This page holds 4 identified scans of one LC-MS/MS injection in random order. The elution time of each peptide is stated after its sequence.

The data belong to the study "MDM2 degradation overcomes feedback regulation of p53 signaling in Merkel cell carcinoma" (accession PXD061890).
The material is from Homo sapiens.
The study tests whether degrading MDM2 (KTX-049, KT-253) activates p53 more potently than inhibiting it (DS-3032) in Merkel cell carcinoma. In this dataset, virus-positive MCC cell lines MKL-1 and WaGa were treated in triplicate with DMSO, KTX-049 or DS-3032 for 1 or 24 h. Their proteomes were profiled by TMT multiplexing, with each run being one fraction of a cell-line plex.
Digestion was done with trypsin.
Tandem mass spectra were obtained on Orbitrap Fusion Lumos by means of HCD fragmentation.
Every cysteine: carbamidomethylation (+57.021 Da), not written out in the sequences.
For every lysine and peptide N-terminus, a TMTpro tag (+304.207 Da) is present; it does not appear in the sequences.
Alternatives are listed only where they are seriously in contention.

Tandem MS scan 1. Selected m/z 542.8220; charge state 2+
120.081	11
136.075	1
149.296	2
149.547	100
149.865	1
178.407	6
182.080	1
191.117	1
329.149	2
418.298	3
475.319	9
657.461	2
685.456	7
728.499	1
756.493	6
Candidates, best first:
- LGPLAFY - 0.99
Assigned peaks: {"120.081": "Imm-F", "136.075": "Imm-Y", "182.080": "y1", "329.149": "y2", "418.298": "b1", "475.319": "b2", "657.461": "a4", "685.456": "b4", "728.499": "a5", "756.493": "b5"}
Recorded at 77.0 min

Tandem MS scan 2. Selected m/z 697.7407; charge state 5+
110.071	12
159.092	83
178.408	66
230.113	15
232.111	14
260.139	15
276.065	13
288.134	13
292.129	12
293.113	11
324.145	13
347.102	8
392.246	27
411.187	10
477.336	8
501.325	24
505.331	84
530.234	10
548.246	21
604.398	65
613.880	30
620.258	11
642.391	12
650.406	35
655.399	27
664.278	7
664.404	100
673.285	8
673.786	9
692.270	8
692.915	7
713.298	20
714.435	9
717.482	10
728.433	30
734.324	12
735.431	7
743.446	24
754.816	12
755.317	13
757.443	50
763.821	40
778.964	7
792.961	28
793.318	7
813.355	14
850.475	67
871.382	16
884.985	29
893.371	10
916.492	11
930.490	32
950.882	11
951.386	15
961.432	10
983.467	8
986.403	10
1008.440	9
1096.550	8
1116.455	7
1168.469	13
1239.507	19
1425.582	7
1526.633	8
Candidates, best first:
- SLVLQRPQTWADCVTWACHHWHTQY - 0.99
Assigned peaks: {"110.071": "Imm-H", "159.092": "Imm-W", "230.113": "int QT", "260.139": "int TW-CO", "276.065": "int DC", "288.134": "int TW", "292.129": "y2-H2O", "293.113": "y2-NH3", "324.145": "int HW", "347.102": "int ADC", "392.246": "b1", "411.187": "y3", "477.336": "a2", "501.325": "b6^2+", "505.331": "b2", "530.234": "y4-H2O", "548.246": "y4", "604.398": "b3", "613.880": "b8^2+", "620.258": "y9^2+", "655.399": "b9-H2O^2+", "664.404": "b9^2+", "713.298": "y10^2+", "717.482": "b4", "734.324": "y5", "754.816": "y11-H2O^2+", "755.317": "y11-H2O^2+ isotope", "757.443": "b10^2+", "763.821": "y11^2+", "792.961": "b11^2+", "813.355": "y12^2+", "850.475": "b12^2+", "871.382": "y6", "893.371": "y13^2+", "930.490": "b13^2+", "950.882": "y14^2+", "951.386": "y14^2+ isotope", "986.403": "y15^2+", "1008.440": "y7", "1168.469": "y8", "1239.507": "y9", "1425.582": "y10", "1526.633": "y11"}
Recorded at 55.4 min

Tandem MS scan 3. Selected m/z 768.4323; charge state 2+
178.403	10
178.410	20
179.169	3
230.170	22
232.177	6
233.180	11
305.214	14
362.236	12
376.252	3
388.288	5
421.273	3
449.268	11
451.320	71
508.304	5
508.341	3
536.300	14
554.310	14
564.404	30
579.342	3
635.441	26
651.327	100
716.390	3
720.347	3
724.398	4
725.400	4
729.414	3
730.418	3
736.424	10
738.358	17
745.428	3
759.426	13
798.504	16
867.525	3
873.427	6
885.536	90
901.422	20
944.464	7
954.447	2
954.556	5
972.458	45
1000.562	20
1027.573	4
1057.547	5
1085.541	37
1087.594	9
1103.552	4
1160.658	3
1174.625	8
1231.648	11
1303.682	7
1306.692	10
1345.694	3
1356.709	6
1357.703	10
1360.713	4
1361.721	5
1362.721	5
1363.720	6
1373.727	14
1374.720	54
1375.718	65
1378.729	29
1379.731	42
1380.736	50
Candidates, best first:
- GSSN(+0.98)SYAIK - 0.99
Assigned peaks: {"305.214": "tag ion", "362.236": "b1", "421.273": "a2", "449.268": "b2", "451.320": "y1", "508.304": "a3", "536.300": "b3", "564.404": "y2", "635.441": "y3", "651.327": "b4", "720.347": "b5-H2O", "738.358": "b5", "759.426": "precursor-H2O^2+", "798.504": "y4", "867.525": "y5-H2O", "873.427": "a6", "885.536": "y5", "901.422": "b6", "944.464": "a7", "954.447": "b7-H2O", "972.458": "b7", "1000.562": "y6", "1057.547": "a8", "1085.541": "b8", "1087.594": "y7", "1174.625": "y8"}
Recorded at 12.5 min

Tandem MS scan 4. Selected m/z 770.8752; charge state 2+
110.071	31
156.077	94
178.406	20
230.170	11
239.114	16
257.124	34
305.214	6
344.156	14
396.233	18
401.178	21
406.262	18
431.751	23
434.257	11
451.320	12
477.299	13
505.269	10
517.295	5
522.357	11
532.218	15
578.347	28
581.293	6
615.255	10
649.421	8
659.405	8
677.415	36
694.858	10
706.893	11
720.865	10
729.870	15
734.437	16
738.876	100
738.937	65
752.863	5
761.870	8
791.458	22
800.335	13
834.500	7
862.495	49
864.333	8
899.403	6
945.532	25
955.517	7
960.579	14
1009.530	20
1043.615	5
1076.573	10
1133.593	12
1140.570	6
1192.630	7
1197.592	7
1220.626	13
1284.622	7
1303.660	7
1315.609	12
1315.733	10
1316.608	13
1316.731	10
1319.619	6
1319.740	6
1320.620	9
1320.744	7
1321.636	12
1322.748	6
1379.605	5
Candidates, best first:
- TATVGGAM(+15.99)MGSTH - 0.99
Assigned peaks: {"110.071": "Imm-H", "156.077": "y1", "239.114": "y2-H2O", "257.124": "y2", "305.214": "tag ion", "344.156": "y3", "401.178": "y4", "406.262": "b1", "477.299": "b2", "532.218": "y5", "578.347": "b3", "615.255": "y6-CH4SO", "649.421": "a4", "659.405": "b4-H2O", "677.415": "b4", "734.437": "b5", "738.876": "precursor-CH4SO^2+", "761.870": "precursor-H2O^2+", "791.458": "b6", "800.335": "y9-CH4SO", "834.500": "a7", "862.495": "b7", "864.333": "y9", "899.403": "y10-CH4SO", "945.532": "b8-CH4SO", "1009.530": "b8", "1076.573": "b9-CH4SO", "1133.593": "b10-CH4SO", "1140.570": "b9", "1197.592": "b10", "1220.626": "b11-CH4SO", "1284.622": "b11"}
Recorded at 8.7 min